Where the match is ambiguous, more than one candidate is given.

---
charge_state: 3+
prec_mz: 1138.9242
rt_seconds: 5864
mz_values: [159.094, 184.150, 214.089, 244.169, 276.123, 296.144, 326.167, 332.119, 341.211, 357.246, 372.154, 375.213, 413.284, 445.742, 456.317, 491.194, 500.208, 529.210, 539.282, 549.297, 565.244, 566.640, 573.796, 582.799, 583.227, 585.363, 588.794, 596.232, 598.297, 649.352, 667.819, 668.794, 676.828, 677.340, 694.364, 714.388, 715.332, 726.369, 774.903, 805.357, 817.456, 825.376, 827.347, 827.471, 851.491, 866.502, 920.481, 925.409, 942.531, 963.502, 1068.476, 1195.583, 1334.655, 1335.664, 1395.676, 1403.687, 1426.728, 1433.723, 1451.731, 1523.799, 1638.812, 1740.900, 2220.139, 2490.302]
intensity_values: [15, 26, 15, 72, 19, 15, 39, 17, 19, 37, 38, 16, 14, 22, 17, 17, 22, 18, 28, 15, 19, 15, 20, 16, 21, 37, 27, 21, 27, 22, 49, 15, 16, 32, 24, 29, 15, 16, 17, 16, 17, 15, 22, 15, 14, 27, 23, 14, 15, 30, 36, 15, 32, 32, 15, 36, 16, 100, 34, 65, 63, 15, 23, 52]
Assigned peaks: 244.169 = y2 | 357.246 = y3 | 456.317 = y4 | 585.363 = y5 | 588.794 = b12-H2O²⁺ | 649.352 = b6 | 667.819 = b14-H2O²⁺ | 676.828 = b14²⁺ | 726.369 = b15²⁺ | 827.471 = y7 | 963.502 = b9 | 1334.655 = b14-H2O | 1335.664 = b14-H2O M+1 | 1426.728 = y12 | 1433.723 = b15-H2O | 1451.731 = b15 | 1523.799 = y13 | 1638.812 = y14
Candidate: GMPLLHSVQSSGASVLIVDPDLQENLEEVLPK
Posterior probability: 0.90
Molecular formula: C150H248N38O50S
Precursor mass error: -7.2 ppm
Intensity explained: 41%
Source protein: Long-chain fatty acid transport protein 5 (Slc27a5, Q9ES38)
Protein's organism: Rattus norvegicus
Neutral mass: 3413.751 Da
Stretches of unproven order: G1-H6, S7-Q9, S10-S14, L16-V18, D21-N25, L26-E27, P31-K32

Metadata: Source species: Rattus norvegicus. Experimental condition: strain: Sprague-Dawley; material: liver tissue. The digestion used trypsin. The mass spectrometer used for acquisition was impact II.